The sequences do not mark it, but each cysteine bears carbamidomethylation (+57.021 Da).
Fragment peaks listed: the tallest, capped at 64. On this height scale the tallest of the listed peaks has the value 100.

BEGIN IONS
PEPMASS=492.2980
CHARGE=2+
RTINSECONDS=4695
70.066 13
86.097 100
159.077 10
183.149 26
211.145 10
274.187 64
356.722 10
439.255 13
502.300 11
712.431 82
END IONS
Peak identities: y2 +VR (274.187) | y4 +ID (502.300) | y6 +PL (712.431) | y6^2 (356.722) | b2 +TG (159.077) | int IP-28 (183.149) | int IP (211.145) | int PLID (439.255) | imm(P) (70.066) | imm(L/I) (86.097)
Proposed sequence: TGIPLIDVR
Conf.: very high
Molecular formula: C44H78N12O13
Calculated monoisotopic mass: 982.5811 Da
Intensity explained: 100%
Bond coverage: 4 of 8
Protein match: Rhodanese-like domain-containing protein (NMQ05_03655, A0ACD4B827)
Residues: 13-21
Observed mass: 982.581 Da
Order taken from the database: T1-G2, P4-L5, I6-D7, V8-R9

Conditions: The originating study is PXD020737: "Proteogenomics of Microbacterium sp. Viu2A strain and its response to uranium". This one is from Microbacterium sp. Sample conditions: strain: Viu2A. Protease: trypsin. Acquisition was done on Q Exactive HF.